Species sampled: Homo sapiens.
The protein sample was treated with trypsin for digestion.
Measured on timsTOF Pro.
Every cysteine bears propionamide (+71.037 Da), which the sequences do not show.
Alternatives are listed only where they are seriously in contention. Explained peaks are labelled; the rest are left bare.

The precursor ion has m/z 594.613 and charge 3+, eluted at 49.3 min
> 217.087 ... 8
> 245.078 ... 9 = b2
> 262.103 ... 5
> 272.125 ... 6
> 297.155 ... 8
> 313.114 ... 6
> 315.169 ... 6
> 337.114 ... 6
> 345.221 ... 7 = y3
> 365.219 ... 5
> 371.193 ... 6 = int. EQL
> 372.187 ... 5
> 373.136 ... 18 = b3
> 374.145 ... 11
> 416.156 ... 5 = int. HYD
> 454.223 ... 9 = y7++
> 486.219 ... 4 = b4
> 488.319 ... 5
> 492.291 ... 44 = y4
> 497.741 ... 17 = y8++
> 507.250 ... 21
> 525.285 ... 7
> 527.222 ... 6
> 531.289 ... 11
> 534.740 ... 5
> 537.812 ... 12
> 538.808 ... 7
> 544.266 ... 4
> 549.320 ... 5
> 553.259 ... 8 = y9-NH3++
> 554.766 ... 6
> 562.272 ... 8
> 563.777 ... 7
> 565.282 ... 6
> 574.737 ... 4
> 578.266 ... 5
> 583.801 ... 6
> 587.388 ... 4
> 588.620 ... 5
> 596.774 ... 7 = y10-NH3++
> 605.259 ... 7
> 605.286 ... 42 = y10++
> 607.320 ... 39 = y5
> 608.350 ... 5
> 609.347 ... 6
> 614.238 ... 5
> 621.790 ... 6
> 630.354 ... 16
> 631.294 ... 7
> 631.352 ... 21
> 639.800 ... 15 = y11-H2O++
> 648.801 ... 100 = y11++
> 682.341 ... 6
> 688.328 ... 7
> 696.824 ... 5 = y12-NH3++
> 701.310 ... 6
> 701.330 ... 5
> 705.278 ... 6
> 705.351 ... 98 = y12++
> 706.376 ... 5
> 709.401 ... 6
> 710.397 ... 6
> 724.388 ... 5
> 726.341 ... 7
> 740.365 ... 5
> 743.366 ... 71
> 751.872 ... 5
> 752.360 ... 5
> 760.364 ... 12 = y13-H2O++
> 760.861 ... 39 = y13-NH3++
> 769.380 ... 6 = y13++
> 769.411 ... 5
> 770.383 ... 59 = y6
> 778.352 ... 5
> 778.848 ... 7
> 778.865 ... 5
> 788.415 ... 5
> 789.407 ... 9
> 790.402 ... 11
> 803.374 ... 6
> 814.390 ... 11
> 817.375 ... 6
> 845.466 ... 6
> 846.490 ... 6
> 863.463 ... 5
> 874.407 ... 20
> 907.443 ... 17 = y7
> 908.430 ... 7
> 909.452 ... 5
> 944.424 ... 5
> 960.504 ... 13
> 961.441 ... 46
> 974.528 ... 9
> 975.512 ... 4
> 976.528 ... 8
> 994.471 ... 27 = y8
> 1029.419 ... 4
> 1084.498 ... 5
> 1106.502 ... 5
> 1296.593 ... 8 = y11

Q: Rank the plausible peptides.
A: {"DEQLSSQSHYDFGLR": 0.99}

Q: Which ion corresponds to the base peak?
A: m/z: 648.801 | Ion: y11++ | Description: the last 11 residues (SSQSHYDFGLR), charge 2+

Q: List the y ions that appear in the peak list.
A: y3, y4, y5, y6, y7, y8, y10, y11, y12 and y13.

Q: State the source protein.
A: Cytoplasmic dynein 1 heavy chain 1 (DYNC1H1, Q14204), residues 2077 to 2091.

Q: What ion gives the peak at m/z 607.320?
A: At m/z 607.320: y5, corresponding to the last 5 residues (DFGLR), charge 1+.